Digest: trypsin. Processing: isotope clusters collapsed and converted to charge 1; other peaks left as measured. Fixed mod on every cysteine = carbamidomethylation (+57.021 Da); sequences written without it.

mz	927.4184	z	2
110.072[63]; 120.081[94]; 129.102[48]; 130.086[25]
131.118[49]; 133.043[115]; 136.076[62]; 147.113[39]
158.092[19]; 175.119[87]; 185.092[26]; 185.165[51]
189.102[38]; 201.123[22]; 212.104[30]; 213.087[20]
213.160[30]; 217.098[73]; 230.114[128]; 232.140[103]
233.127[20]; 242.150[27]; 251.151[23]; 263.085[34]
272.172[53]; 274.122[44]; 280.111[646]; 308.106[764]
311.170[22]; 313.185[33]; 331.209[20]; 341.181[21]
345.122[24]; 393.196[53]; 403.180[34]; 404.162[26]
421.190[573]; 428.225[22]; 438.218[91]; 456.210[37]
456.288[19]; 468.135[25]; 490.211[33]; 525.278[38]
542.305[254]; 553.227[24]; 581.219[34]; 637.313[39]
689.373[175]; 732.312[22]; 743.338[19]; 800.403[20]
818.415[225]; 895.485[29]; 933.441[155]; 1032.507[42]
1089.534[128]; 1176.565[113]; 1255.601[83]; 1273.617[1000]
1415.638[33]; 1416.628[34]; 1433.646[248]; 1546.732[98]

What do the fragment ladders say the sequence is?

The precursor at m/z 927.4184 with charge 2+ has a neutral mass of 1852.822 Da.

y ions, from the C-terminus, starting at water plus a proton (19.018):
y1 175.119: +156.101 = R
y2 232.140: +57.021 = G
y3 331.209: +99.069 = V
y5 542.305: +211.096 = a gap that fits N + P (order open)
y6 689.373: +147.068 = F
y7 818.415: +129.042 = E
y8 933.441: +115.026 = D
y9 1032.507: +99.066 = V
y10 1089.534: +57.027 = G
y11 1176.565: +87.031 = S
y12 1273.617: +97.052 = P
y13 1433.646: +160.029 = C(+57.02)
y14 1546.732: +113.086 = L/I
How far from the last y ion to MH+? 307.10 = a gap that fits C(+57.02) + F (order open)

In the b series, reading runs from the N-terminus and begins at a proton (1.007):
b2 308.106: +307.099 = a gap that fits C(+57.02) + F (order open)
b3 421.190: +113.084 = L/I
b4 581.219: +160.029 = C(+57.02)

Reading, N- to C-terminus: <gap 307.099>LCPSGVDEF<gap 211.096>VGR (unresolved stretches are given as masses). I and L are not distinguished.

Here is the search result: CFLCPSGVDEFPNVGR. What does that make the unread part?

The gap of 307.099 is C(+57.02)F, calculated 307.099.
The gap of 211.096 is PN, calculated 211.096.
Peptide mass: 1852.824 Da (calculated).

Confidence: 0.99
Interpreted peaks: y(12) at 1273.617, b(2) at 308.106, a(2) at 280.111, b(3) at 421.190, y(5) at 542.305, y(13) at 1433.646, y(7) at 818.415, y(6) at 689.373, y(8) at 933.441, y(10) at 1089.534, a(1) at 133.043, y(11) at 1176.565, y(2) at 232.140, y(14) at 1546.732, F immonium at 120.081, y(1) at 175.119, y(12)-H2O at 1255.601, a(3) at 393.196, int(LC) at 274.122, y(9) at 1032.507, y(12)^2 at 637.313, y(5)-NH3 at 525.278, int(PSGVD) at 456.210, b(3)-H2O at 403.180, y(13)-NH3 at 1416.628, b(4) at 581.219, y(13)-H2O at 1415.638, int(PN) at 212.104, int(PS) at 185.092, a(4) at 553.227, int(CPS) at 345.122, y(4)-NH3 at 428.225, int(PNV) at 311.170, int(PSGV) at 341.181, y(3) at 331.209, y(7)-H2O at 800.403, y(1)-NH3 at 158.092